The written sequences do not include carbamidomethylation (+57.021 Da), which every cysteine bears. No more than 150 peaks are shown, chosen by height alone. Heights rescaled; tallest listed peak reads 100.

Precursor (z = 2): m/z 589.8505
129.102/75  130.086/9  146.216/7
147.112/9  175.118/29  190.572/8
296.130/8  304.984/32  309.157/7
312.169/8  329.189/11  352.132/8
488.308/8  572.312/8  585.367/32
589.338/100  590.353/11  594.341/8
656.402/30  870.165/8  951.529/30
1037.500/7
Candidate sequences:
  KVASHAPSLLR, strong, 90%
Elemental formula: C52H91N17O14; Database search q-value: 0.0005; Protein match: BH3-interacting domain death agonist (Bid, P70444); Residues whose order the peaks leave open: K1-V2, A3-H5, S8-L10
Fragment assignments:
  175.118 y1 +R
  488.308 y4 +SLL
  585.367 y5 +P
  656.402 y6 +A
  951.529 y9 +ASH

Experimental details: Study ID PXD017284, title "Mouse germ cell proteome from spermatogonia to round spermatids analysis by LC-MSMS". Source species: Mus musculus. The proteins were cleaved with trypsin. Instrument used: Q Exactive HF. Fragmentation used: HCD.